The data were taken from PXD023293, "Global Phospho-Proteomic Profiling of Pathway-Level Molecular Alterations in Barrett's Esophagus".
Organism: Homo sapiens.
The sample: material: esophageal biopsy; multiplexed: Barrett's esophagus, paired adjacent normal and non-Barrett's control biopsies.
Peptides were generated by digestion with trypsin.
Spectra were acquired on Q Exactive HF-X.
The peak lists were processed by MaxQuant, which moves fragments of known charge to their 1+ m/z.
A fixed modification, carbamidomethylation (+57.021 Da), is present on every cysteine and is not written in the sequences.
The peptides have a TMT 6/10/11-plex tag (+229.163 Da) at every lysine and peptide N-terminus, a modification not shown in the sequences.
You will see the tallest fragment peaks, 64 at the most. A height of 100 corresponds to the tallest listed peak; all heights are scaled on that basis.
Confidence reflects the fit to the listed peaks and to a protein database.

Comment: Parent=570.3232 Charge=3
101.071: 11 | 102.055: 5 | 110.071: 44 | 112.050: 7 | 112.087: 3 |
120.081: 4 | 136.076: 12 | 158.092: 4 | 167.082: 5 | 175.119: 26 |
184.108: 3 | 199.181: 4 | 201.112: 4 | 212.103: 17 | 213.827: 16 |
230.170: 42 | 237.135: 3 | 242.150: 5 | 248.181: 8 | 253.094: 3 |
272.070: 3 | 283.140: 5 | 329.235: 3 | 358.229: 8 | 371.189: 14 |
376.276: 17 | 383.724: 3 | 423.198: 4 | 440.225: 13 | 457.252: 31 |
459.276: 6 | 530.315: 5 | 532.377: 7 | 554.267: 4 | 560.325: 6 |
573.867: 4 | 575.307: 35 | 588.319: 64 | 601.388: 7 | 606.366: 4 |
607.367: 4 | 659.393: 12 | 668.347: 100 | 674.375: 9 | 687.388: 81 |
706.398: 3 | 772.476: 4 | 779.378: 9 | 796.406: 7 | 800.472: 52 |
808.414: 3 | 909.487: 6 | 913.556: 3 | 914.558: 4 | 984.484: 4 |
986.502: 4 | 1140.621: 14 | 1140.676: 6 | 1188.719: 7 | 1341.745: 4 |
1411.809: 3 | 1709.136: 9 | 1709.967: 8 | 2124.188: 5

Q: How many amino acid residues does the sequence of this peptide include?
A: Peptide length = 13 residues.

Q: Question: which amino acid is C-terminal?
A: Arginine, R.

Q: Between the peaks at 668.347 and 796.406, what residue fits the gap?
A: The observed gap, 128.059, agrees with the residue mass of glutamine (Q), 128.059.

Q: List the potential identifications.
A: {"QTEVLLQPNPNAR": "99%"}

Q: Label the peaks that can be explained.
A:
101.071: immonium Q
102.055: immonium E
112.087: immonium R-NH3
158.092: y1-NH3
175.119: y1
184.108: internal-PN-CO
212.103: internal-PN
230.170: tag ion
242.150: internal-LQ
283.140: internal-PNA
358.229: b1
423.198: internal-PNPN
440.225: y4-NH3
457.252: y4
459.276: b2
554.267: y5-NH3
560.325: a3
588.319: b3
659.393: a4
668.347: y6
687.388: b4
772.476: a5
779.378: y7-NH3
796.406: y7
800.472: b5
909.487: y8
913.556: b6

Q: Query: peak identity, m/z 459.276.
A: mz=459.276; ion=b2; description=the first 2 residues (QT), charge 1+

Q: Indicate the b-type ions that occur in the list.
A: b1, b2, b3, b4, b5 and b6.

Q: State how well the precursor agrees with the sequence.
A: Calc. m/z 570.3230, error +0.4 ppm.